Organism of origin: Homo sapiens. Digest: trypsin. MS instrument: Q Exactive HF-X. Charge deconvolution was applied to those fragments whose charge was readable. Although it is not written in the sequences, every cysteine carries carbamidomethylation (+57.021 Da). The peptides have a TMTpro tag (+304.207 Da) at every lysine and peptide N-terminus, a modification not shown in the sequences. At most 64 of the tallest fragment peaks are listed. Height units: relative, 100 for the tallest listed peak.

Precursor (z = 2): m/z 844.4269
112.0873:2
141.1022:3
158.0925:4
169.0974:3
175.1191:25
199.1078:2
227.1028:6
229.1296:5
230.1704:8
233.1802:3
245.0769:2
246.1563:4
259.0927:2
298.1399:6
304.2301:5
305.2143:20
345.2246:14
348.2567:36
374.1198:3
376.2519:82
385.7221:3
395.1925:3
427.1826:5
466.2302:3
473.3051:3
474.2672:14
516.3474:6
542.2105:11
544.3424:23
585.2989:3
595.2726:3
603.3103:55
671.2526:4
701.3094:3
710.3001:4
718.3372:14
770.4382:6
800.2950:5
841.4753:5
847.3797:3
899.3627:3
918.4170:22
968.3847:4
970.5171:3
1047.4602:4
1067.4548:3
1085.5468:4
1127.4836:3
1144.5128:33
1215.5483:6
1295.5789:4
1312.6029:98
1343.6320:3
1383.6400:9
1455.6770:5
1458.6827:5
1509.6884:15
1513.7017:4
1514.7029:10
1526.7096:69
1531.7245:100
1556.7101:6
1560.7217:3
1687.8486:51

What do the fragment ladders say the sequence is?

Converting the precursor at m/z 844.4269 (2+) to neutral mass gives 1686.839 Da.

y ions in order from the C-terminus, measured from water plus a proton (19.018):
y1 175.1191: +156.1013 = R
y2 246.1563: +71.0372 = A
y3 345.2246: +99.0683 = V
y4 474.2672: +129.0426 = E
y5 603.3103: +129.0431 = E
y6 718.3372: +115.0269 = D
y7 847.3797: +129.0425 = E
y8 918.4170: +71.0373 = A
y9 1047.4602: +129.0432 = E
y10 1144.5128: +97.0526 = P
y11 1215.5483: +71.0355 = A
y12 1312.6029: +97.0546 = P
Step from the last y ion to MH+: 375.24 = A with the terminal +304.21

b series, N-terminal end first, starting from the mass of a proton (1.007):
b1 376.2519: +375.2446 = A with the terminal +304.21
b2 473.3051: +97.0532 = P
b3 544.3424: +71.0373 = A
b5 770.4382: +226.0958 = a gap consistent with E + P
b6 841.4753: +71.0371 = A
b7 970.5171: +129.0418 = E
b8 1085.5468: +115.0297 = D
b10 1343.6320: +258.0852 = perhaps E + E
Remaining mass between the last b ion and MH+ - H2O: 326.20 = a stretch of undetermined residues

The peptide that matches is APAPEAEDEEVAR, with a calculated mass of 1686.839 Da.

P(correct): 0.99
Assigned peaks: 112.09 -> Imm-R-17, 141.10 -> int. PA-28, 158.09 -> y1-17, 169.10 -> int. PA, 175.12 -> y1, 199.11 -> int. PE-28, 227.10 -> int. PE, 229.13 -> y2-17, 245.08 -> int. ED, 246.16 -> y2, 259.09 -> int. EE, 298.14 -> int. APE, 305.21 -> whole tag, 345.22 -> y3, 348.26 -> a1, 374.12 -> int. EDE, 376.25 -> b1, 395.19 -> int. PAPE, 427.18 -> int. PEAE, 466.23 -> int. PAPEA, 473.31 -> b2, 474.27 -> y4, 516.35 -> a3, 542.21 -> int. PEAED, 544.34 -> b3, 585.30 -> y5-18, 595.27 -> int. PAPEAE, 603.31 -> y5, 671.25 -> int. PEAEDE, 701.31 -> y6-17, 718.34 -> y6, 770.44 -> b5, 841.48 -> b6, 847.38 -> y7, 918.42 -> y8, 970.52 -> b7, 1047.46 -> y9, 1085.55 -> b8, 1127.48 -> y10-17, 1144.51 -> y10, 1215.55 -> y11, 1295.58 -> y12-17, 1312.60 -> y12, 1343.63 -> b10, 1687.85 -> precursor